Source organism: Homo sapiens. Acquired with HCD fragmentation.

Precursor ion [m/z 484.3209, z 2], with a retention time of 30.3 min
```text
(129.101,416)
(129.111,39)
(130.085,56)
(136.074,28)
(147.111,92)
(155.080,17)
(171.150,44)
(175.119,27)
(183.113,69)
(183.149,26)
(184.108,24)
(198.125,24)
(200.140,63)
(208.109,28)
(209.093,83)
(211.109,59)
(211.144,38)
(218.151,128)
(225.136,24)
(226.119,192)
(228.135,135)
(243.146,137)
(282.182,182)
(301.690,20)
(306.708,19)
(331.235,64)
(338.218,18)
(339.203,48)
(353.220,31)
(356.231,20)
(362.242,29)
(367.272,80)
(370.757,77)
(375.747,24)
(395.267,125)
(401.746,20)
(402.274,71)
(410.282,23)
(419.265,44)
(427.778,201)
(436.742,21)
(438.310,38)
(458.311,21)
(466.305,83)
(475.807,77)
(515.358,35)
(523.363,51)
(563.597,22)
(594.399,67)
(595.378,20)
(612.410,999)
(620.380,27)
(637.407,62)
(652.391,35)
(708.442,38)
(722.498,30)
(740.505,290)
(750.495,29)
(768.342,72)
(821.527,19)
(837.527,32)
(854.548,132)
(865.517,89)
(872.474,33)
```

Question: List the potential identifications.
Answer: INKPLAIAK, probability 99%

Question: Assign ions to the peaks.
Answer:
147.111,y1
218.151,y2
331.235,y3
402.274,y4
515.358,y5
612.410,y6
306.708,y6^2+
740.505,y7
370.757,y7^2+
854.548,y8
427.778,y8^2+
228.135,b2
356.231,b3
637.407,b6
750.495,b7
375.747,b7^2+
821.527,b8
130.085,y1-NH3
595.378,y6-NH3
362.242,y7-NH3^2+
837.527,y8-NH3
419.265,y8-NH3^2+
211.109,b2-NH3
338.218,b3-H2O
339.203,b3-NH3
620.380,b6-NH3
200.140,a2
722.498,a7
475.807,precursor-NH3^2+
183.149,PL-CO internal
211.144,PL internal
243.146,NK internal
282.182,PLA internal
395.267,PLAI internal
466.305,PLAIA internal

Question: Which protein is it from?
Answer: Protein AKNAD1 (AKNAD1, Q5T1N1), residues 276 to 284.

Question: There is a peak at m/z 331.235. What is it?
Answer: m/z: 331.235 | Ion: y3 | Description: the last 3 residues (IAK), charge 1+

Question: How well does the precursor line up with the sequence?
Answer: Calculated m/z: 484.3186; error: +4.8 ppm.